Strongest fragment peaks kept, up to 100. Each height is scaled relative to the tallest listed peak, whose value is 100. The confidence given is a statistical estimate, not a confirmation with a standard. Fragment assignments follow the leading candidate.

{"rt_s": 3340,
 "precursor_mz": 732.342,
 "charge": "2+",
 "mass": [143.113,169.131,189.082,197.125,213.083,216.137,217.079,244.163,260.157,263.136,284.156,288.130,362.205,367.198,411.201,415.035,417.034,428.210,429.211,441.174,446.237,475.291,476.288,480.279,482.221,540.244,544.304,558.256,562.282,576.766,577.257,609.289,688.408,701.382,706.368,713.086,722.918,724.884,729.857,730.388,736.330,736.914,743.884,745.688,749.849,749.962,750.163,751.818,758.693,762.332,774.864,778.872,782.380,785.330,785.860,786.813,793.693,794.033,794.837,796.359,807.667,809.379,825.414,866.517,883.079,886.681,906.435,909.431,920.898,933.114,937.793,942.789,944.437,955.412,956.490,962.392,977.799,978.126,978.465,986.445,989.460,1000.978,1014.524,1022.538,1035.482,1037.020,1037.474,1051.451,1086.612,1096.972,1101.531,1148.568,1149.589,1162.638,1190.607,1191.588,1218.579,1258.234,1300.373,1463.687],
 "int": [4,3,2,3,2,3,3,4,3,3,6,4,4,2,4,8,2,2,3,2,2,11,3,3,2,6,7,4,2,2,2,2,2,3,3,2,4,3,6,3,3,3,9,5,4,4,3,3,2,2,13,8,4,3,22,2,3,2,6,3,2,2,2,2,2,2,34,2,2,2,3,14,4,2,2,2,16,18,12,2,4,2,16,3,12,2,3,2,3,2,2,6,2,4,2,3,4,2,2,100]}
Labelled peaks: a2 288.13 | b3-H2O 411.20 | b3 429.21 | b4-H2O 540.24 | b4 558.26 | y6 809.38 | y7 906.44 | y8 1035.48 | y9 1148.57 | prec 1463.69
Candidates:
1. EWLEPDYEQVR | highly likely, 90%
Modifications: none
Explained intensity: 32%
Backbone bonds with an ion: 4 of 10
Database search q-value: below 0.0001
Source protein: FeCT family ABC transporter substrate-binding component (CPM_0453, A0A1N5T6W4)
Position in protein: 185-195
Organism: Cuniculiplasma divulgatum
Neutral mass: 1462.669 Da

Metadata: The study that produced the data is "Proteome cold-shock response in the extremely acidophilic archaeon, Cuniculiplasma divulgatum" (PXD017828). Species of origin: Cuniculiplasma divulgatum. Experimental condition: strain: S5 (JCM 30642T); material: cells; medium: modified DSMZ medium 88. Protease: trypsin.